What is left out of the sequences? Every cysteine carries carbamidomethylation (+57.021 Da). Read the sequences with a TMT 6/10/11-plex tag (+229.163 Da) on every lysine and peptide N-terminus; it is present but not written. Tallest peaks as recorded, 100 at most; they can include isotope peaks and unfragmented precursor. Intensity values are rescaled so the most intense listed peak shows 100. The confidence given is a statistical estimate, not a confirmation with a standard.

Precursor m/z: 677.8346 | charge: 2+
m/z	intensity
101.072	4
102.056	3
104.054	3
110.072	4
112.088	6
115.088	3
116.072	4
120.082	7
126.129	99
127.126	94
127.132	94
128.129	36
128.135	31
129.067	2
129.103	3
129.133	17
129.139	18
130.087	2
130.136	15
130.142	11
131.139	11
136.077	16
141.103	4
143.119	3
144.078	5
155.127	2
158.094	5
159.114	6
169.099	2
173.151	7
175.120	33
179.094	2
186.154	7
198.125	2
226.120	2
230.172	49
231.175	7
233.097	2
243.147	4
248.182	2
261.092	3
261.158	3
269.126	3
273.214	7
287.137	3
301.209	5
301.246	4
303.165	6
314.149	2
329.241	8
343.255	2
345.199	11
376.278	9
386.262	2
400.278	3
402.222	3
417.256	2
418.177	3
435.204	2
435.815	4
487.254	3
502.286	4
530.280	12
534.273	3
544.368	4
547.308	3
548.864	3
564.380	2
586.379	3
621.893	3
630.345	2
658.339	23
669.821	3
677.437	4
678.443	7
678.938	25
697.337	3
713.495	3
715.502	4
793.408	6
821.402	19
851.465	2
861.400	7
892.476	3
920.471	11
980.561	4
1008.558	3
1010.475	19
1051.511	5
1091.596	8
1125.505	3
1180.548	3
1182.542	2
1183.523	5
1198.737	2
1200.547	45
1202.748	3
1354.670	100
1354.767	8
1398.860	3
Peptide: DGQQYVMER (99%)
Mods: only the fixed ones
Calculated mass: 1353.6550 Da
Precursor error: -0.3 ppm
Cleavages seen: 8 of 8
Protein: CoA transferase subunit A (H16_A1331, Q0KC00)
Protein positions: 138-146
Peptide ends: one end was not made by the enzyme
Residues the ladder does not order: none
Ion assignments: y1+ (175.12), y3+ (435.20), y4+ (534.27), y5+ (697.34), y8+ (1010.48), b1+ (345.20), b2+ (402.22), b3+ (530.28), b4+ (658.34), b5+ (821.40), b6+ (920.47), b7+ (1051.51), b8+ (1180.55), y1-NH3+ (158.09), y2-NH3+ (287.14), y3-NH3+ (418.18), a3+ (502.29), a4+ (630.35), a5+ (793.41), a6+ (892.48), prec+ (1354.67), int(GQQ) (314.15), imm Q (101.07), imm E (102.06), imm M (104.05), imm R-NH3 (112.09), imm Y (136.08), cleaved tag (230.17), reporter (126.13), reporter (127.13), reporter (127.13), reporter (128.13), reporter (128.14), reporter (129.13), reporter (129.14), reporter (130.14), reporter (130.14), reporter (131.14), cleaved tag isotope (231.18)

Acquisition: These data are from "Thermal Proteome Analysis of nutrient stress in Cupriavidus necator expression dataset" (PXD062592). Sample from Cupriavidus necator H16. The sample: strain: H16; material: cells. Protein cleavage by trypsin. MS instrument: Q Exactive. These are deconvoluted peaks, so an ion of higher charge, the precursor included, can appear at its 1+ m/z.